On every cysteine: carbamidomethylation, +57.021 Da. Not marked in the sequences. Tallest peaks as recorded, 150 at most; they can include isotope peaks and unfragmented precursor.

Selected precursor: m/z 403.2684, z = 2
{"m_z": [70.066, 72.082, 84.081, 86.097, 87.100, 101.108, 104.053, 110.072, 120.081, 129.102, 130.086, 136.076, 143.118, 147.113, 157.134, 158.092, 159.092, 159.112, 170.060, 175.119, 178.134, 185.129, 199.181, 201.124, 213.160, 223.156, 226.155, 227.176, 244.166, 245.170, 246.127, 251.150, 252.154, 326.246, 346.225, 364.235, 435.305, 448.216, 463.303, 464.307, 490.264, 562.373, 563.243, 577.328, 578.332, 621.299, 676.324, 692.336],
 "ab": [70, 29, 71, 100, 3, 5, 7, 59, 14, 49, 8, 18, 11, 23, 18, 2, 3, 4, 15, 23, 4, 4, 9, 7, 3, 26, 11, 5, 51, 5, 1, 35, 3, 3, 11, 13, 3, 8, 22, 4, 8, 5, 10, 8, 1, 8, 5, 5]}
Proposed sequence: HLLVVPK
Confidence: 0.99
Calculated monoisotopic mass: 804.5222 Da
Precursor error: +0.1 ppm
Matched intensity: 77%
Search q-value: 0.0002
Precursor neutral mass: 804.522 Da
Peak identities: immonium P (70.066) | immonium V (72.082) | immonium K-NH3 (84.081) | immonium L/I (86.097) | immonium L/I 13C (87.100) | immonium K (101.108) | immonium H (110.072) | y1-H2O+ (129.102) | y1-NH3+ (130.086) | y1+ (147.113) | int. LL-CO (199.181) | int. LV (213.160) | a2+ (223.156) | y2-H2O+ (226.155) | int. LL (227.176) | y2+ (244.166) | y2+ 13C (245.170) | b2+ (251.150) | b2+ 13C (252.154) | int. LLV (326.246) | b3-H2O+ (346.225) | b3+ (364.235) | a4+ (435.305) | b4+ (463.303) | b4+ 13C (464.307) | b5+ (562.373)

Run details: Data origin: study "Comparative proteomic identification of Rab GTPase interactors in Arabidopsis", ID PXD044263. The sample material stems from Arabidopsis thaliana. Sample details: strain: Col-0; material: roots; treatment: naphthyl acetic acid; dose: 5 µM; time: 3 days after treatment (17 days growth); medium: 0.3x Murashige and Skoog, 1% sucrose, liquid; extract: anti-GFP co-immunoprecipitation of crosslinked microsomes. Enzymatic digestion was performed using trypsin. Instrument used: Q Exactive.